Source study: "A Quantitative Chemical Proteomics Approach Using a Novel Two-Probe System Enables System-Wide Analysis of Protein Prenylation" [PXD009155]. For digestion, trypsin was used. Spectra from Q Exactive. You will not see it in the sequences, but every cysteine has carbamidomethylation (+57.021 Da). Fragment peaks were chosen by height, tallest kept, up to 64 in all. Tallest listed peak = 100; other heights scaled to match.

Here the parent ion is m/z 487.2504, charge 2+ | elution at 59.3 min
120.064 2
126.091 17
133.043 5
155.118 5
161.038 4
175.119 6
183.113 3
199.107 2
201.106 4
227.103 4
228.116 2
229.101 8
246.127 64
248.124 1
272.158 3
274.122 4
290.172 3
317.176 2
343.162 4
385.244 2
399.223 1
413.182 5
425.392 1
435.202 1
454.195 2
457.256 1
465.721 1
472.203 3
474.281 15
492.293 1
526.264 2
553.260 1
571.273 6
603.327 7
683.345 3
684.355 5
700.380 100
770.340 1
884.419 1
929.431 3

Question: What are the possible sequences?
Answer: CLPEWLR - 0.95

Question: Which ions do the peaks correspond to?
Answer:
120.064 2 ?
126.091 17 ?
133.043 5 a1
155.118 5 ?
161.038 4 ?
175.119 6 y1
183.113 3 ?
199.107 2 int PE-CO
201.106 4 ?
227.103 4 int PE
228.116 2 ?
229.101 8 ?
246.127 64 a2
248.124 1 ?
272.158 3 ?
274.122 4 b2
290.172 3 ?
317.176 2 ?
343.162 4 ?
385.244 2 ?
399.223 1 ?
413.182 5 int PEW
425.392 1 ?
435.202 1 ?
454.195 2 ?
457.256 1 y3-NH3
465.721 1 ?
472.203 3 ?
474.281 15 y3
492.293 1 ?
526.264 2 int LPEW
553.260 1 ?
571.273 6 ?
603.327 7 y4
683.345 3 ?
684.355 5 ?
700.380 100 y5
770.340 1 ?
884.419 1 ?
929.431 3 ?

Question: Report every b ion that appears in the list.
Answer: b2.

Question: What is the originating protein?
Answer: Ras-related protein Rab-30 (RAB30, Q15771, Homo sapiens), residues 99 to 105; number of other genes with the same peptide: 1.

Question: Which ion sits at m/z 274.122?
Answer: The ion b2 accounts for m/z 274.122: the first 2 residues (CL), charge 1+.